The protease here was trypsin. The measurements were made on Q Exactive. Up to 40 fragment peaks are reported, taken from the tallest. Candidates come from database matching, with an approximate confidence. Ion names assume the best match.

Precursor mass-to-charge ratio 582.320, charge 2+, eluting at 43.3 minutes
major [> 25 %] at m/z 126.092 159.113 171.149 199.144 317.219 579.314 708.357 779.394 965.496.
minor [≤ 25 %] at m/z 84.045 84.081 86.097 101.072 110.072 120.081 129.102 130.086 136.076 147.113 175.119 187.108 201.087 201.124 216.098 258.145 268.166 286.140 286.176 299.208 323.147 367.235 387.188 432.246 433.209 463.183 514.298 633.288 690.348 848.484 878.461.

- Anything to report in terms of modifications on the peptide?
  Yes, it is modified: acetylation on K9.

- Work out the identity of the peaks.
  y1 +K	147.113
y2 +K(+42.01)	317.219
y3 +D	432.246
y4 +F	579.314
y5 +E	708.357
y6 +A	779.394
y7 +V	878.461
y8 +S	965.496
b2 +VV	199.144
b3 +S	286.176
y1-H2O	129.102
y1-NH3	130.086
y2-H2O	299.208
y5-H2O	690.348
b3-H2O	268.166
b4-H2O	367.235
a2	171.149
VS-CO internal	159.113
VS internal	187.108
AE internal	201.087
SVA internal	258.145
DK(+42.01) internal	286.140
SVAE internal	387.188
FDK(+42.01) internal	433.209
AEFD internal	463.183
immonium E-H2O	84.045
immonium K-NH3	84.081
immonium F	120.081
immonium K(ac)-NH3	126.092

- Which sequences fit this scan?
  VVSVAEFDK(+42.01)K - 90%

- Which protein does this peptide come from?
  Glutamate dehydrogenase (gluD, A0A0B7GUB4, Treponema phagedenis), residues 238 to 247.

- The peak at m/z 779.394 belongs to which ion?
  At m/z 779.394 the ion is y6, which denotes the last 6 residues (AEFDKK), charge 1+.

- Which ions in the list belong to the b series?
  b2 and b3.

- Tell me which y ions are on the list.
  y1, y2, y3, y4, y5, y6, y7 and y8.